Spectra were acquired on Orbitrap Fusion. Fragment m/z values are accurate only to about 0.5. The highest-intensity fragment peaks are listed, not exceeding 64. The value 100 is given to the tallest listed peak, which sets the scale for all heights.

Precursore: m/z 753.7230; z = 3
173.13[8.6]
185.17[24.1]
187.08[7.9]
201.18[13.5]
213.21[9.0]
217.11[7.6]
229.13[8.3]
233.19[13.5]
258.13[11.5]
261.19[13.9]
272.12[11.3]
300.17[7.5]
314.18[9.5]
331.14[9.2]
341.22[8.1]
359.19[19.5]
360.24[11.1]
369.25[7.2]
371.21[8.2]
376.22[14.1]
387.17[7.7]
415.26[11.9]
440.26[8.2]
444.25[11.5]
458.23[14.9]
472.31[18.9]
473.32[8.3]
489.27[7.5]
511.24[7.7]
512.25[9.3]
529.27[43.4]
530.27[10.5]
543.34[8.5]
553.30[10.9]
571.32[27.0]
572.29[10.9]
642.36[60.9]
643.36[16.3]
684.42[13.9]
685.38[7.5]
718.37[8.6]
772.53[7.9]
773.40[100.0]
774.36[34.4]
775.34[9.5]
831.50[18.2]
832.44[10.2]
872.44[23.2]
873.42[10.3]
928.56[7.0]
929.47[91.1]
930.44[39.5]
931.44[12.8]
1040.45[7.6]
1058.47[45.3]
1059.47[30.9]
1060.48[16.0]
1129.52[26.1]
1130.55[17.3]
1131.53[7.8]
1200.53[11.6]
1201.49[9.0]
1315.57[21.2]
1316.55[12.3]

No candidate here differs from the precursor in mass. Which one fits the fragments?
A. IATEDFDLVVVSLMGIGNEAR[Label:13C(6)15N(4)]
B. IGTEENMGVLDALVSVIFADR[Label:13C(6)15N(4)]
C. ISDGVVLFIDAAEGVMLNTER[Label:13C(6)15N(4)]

C (ISDGVVLFIDAAEGVMLNTER[Label:13C(6)15N(4)]). The matched b and y ions number 4 for A, 9 for B and 18 for C.

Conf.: secure, 99%
Fragment annotation: 173.13 (a2) | 185.17 (y1) | 187.08 (b4++) | 201.18 (b2) | 314.18 (y2) | 387.17 (y6++) | 415.26 (y3) | 444.25 (a5) | 472.31 (b5) | 511.24 (y4-H2O) | 512.25 (y4-NH3) | 529.27 (y4) | 543.34 (a6) | 553.30 (b6-H2O) | 571.32 (b6) | 572.29 (b6 13C) | 642.36 (y5) | 643.36 (y5 13C) | 684.42 (b7) | 773.40 (y6) | 774.36 (y6 13C) | 831.50 (b8) | 832.44 (b8 13C) | 872.44 (y7) | 873.42 (y7 13C) | 929.47 (y8) | 930.44 (y8 13C) | 1040.45 (y9-H2O) | 1058.47 (y9) | 1059.47 (y9 13C) | 1129.52 (y10) | 1200.53 (y11) | 1201.49 (y11 13C) | 1315.57 (y12) | 1316.55 (y12 13C)